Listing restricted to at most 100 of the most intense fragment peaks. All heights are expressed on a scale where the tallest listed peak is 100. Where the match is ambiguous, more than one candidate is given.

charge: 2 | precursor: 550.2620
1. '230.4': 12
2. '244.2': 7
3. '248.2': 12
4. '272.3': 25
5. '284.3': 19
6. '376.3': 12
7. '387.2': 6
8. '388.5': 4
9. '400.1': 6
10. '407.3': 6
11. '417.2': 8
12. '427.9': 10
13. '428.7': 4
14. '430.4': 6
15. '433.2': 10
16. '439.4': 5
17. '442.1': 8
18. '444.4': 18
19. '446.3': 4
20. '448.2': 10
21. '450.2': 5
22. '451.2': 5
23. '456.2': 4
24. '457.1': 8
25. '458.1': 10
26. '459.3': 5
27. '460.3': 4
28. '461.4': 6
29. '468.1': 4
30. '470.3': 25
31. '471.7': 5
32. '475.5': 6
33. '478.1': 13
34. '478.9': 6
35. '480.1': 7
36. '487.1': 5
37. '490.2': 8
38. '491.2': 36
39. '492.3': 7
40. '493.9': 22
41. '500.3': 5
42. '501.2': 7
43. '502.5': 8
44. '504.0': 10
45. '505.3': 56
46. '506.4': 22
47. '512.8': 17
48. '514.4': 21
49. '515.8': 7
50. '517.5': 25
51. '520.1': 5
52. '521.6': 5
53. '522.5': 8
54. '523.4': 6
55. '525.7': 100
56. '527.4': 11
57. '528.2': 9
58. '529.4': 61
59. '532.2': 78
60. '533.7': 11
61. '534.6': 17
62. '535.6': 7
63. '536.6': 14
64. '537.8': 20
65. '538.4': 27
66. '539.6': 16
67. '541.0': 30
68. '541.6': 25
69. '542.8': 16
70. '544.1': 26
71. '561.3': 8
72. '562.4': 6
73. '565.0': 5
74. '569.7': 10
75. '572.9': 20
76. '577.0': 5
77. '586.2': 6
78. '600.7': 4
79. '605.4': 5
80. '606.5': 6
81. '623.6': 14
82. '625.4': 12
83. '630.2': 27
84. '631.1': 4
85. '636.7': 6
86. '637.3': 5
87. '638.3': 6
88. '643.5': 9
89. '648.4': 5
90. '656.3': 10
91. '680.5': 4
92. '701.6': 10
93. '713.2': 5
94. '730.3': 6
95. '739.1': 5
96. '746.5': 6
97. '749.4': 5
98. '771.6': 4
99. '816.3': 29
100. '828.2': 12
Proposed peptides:
1. (+42.01)-AK(+42.01)WGEGDPR [99%]
Modifications: acetylation on the N-terminus and acetylation on K2
Calculated monoisotopic mass: 1098.5094 Da
Error: +0.0 ppm
Intensity explained: 18%
Source protein: Activator of 90 kDa heat shock protein ATPase homolog 1 (AHSA1, O95433)
Protein's organism: Homo sapiens
Residues the ladder does not order: P8-R9
Fragment matches:
ion	m/z
y2	272.3
b2	284.3
y3	387.2
a3	442.1
b3	470.3
y8++	493.9
b4	527.4
parent-H2O++	541.0
y6	630.2
y6 M+1	631.1
b5-H2O	638.3
b5	656.3
b6	713.2
y7	816.3
b7	828.2

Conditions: Species: Homo sapiens. Enzyme: trypsin. The instrument in this experiment was Orbitrap Fusion; ions were fragmented by CID. Low-resolution MS/MS; allow 0.5 m/z on fragment masses.